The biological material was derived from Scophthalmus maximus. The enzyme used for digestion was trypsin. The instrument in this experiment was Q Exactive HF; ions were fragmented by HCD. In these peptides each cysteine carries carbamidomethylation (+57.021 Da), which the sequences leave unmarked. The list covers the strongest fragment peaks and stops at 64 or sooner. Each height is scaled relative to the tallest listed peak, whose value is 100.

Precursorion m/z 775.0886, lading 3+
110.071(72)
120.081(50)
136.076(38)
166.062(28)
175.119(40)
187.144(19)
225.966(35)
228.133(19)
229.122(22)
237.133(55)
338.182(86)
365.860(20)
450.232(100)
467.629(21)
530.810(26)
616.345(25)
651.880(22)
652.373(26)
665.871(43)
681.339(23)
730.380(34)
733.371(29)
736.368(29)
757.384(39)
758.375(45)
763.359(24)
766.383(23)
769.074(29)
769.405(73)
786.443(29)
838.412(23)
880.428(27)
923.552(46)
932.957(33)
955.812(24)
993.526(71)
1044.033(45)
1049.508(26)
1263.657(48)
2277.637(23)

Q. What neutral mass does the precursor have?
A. That works out to 2322.244 Da: (m/z − 1.00728) × 3.

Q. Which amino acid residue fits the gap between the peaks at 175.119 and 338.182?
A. Gap of 163.063 observed, consistent with residue mass 163.063 for tyrosine (Y).

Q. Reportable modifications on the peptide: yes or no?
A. No, there is none to report.

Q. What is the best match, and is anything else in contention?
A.
#1 RPWVLASLHNGVIQLWDYR (prob. 0.98)

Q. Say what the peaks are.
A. imm(H) 110.071 | imm(Y) 136.076 | y1 175.119 | b2-NH3 237.133 | y2 338.182 | b9(2+) 530.810 | b11(2+) 616.345 | b12(2+) 665.871 | y12(2+) 757.384 | parent-H2O(3+) 769.074 | parent-NH3(3+) 769.405 | b14(2+) 786.443 | y6 880.428 | b8 923.552 | y7 993.526 | y10 1263.657